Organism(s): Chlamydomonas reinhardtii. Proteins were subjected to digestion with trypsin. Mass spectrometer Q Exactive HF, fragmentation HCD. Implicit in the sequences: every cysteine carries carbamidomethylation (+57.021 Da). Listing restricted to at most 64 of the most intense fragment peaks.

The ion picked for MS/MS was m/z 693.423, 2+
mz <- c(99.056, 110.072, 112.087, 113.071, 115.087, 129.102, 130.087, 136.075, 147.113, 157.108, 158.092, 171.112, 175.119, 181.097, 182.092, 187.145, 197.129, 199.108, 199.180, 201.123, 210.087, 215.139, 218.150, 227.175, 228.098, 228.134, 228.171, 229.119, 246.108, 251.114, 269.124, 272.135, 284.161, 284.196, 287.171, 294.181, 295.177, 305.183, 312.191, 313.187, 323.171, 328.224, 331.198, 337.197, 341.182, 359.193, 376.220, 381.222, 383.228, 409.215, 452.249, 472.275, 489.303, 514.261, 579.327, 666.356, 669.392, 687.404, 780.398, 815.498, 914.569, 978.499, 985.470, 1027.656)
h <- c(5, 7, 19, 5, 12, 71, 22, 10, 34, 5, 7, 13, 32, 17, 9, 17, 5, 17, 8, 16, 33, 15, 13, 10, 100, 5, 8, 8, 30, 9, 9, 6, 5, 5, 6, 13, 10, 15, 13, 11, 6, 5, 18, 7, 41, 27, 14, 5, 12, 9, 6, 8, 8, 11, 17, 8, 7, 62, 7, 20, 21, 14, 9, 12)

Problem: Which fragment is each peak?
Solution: 147.113 (y1); 218.150 (y2); 305.183 (y3); 376.220 (y4); 489.303 (y5); 687.404 (y7); 815.498 (y8); 914.569 (y9); 1027.656 (y10); 246.108 (b3); 359.193 (b4); 472.275 (b5); 129.102 (y1-H2O); 130.087 (y1-NH3); 201.123 (y2-NH3); 287.171 (y3-H2O); 669.392 (y7-H2O); 228.098 (b3-H2O); 341.182 (b4-H2O); 331.198 (a4); 171.112 (PT-CO internal); 181.097 (PT-H2O internal); 187.145 (TL-CO internal); 197.129 (TL-H2O internal); 199.108 (PT internal); 199.180 (LI-CO internal); 215.139 (TL internal); 227.175 (LI internal); 228.171 (VK internal); 294.181 (PTI-H2O internal); 312.191 (PTI internal); 328.224 (TLI internal); 383.228 (PTIA internal)

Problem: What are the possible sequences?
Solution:
#1 GSTLIVKPTIASAK - very high, 99%

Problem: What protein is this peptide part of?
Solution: Uncharacterized protein (CHLRE_09g392867v5, A0A2K3DCH9), residues 3197 to 3210; it is shared, with other genes numbering 1.

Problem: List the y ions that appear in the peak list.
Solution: y1, y2, y3, y4, y5, y7, y8, y9 and y10.

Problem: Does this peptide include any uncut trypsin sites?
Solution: Missed sites: 0.